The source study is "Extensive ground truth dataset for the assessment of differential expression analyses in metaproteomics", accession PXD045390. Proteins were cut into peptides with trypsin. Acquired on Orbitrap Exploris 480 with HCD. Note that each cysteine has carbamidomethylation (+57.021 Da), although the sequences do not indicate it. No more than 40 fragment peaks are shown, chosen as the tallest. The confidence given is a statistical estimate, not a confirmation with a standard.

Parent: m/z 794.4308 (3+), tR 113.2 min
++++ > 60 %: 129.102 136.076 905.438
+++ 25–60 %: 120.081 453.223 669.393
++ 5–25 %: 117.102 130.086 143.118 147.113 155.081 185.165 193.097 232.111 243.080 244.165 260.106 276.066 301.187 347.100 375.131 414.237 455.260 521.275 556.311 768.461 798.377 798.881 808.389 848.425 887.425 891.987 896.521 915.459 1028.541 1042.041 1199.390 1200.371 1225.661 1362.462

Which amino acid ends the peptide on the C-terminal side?
K = lysine.

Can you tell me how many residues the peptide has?
21 residues in total.

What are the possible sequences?
GIKDWSDLIKDDVQVITPNPK, 99%

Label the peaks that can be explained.
y1-H2O = 129.102, y1-NH3 = 130.086, a2 = 143.118, y1 = 147.113, y2 = 244.165, b4 = 414.237, y4 = 455.260, y5 = 556.311, y6 = 669.393, y7 = 768.461, b15-NH3++ = 848.425, y8 = 896.521, b8 = 915.459, b9 = 1028.541, y18++ = 1042.041

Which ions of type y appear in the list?
y1, y2, y4, y5, y6, y7, y8 and y18.